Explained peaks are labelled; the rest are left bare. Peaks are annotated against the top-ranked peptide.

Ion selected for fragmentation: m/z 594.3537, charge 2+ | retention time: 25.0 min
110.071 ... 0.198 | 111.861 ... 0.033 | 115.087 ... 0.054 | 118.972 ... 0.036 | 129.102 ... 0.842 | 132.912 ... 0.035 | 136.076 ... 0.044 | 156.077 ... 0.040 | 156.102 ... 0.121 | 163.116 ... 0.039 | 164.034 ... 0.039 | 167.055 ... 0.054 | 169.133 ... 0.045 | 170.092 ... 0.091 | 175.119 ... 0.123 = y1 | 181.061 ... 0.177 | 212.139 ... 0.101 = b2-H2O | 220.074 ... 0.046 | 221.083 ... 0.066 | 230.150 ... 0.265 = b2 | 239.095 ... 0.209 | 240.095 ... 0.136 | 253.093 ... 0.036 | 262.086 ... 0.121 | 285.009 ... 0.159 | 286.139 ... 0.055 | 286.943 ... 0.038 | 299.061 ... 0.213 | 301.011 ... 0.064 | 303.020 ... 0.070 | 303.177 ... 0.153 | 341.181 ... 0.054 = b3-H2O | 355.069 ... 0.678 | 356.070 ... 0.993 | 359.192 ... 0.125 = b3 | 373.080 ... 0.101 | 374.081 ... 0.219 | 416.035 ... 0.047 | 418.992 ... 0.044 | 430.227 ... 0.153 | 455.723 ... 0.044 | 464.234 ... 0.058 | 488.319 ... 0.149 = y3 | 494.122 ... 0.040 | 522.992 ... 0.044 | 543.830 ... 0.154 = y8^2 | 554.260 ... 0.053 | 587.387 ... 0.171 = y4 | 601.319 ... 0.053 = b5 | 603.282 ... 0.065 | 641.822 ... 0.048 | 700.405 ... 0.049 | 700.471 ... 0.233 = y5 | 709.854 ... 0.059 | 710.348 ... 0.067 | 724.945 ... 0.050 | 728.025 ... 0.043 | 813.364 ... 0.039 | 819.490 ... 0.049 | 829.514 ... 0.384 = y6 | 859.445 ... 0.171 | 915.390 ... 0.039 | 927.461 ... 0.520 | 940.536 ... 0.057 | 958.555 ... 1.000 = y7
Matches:
1) TKEELVK[Lactyl]IR: strong, 90%
Modified residues: lactylation on K7
Chemical formula: C52H94N14O17
Error: +0.6 ppm
From protein: Large ribosomal subunit protein eL14 (LOC113212243, A0A6J1T0R6)
Residues the ladder does not order: K7-I8

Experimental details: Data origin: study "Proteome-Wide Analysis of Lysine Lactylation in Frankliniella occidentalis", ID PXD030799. The sample comes from Frankliniella sp. BIOUG14947-G11. Sample conditions: material: whole insect; extract: anti-lactyllysine immunoaffinity enrichment. Protease for the digest: trypsin. Acquisition details: instrument Q Exactive HF, fragmentation HCD.